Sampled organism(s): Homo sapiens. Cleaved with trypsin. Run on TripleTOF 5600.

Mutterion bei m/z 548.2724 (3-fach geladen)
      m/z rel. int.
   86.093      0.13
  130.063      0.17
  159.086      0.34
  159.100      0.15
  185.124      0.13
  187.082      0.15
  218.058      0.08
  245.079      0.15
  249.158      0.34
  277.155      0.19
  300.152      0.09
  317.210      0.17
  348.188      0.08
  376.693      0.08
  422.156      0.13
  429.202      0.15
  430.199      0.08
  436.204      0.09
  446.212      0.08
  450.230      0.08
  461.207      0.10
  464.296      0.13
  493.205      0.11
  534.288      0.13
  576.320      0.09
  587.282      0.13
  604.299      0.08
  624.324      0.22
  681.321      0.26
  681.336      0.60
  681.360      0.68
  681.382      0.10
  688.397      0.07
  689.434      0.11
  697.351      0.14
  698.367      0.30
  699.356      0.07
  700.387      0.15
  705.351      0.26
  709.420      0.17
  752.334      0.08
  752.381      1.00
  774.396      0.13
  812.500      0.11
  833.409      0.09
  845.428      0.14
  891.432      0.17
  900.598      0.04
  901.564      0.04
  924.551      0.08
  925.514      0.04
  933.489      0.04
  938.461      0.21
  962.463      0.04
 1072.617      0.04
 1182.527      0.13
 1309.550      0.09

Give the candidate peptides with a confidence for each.
YIALDEWAGC(cam)FGIK (almost certain)

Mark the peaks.
mz,ion
464.296,y4
624.324,y5
681.336,y6
752.381,y7
376.693,y7(2+)
938.461,y8
1182.527,y10
277.155,b2
348.188,b3
705.351,b6
891.432,b7
962.463,b8
249.158,a2
429.202,int(ALDE)

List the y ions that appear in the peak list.
y4, y5, y6, y7, y8 and y10.

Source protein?
SPARC (SPARC, P09486), residues 280 to 293.

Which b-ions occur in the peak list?
b2, b3, b6, b7 and b8.

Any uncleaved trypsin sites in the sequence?
It has none.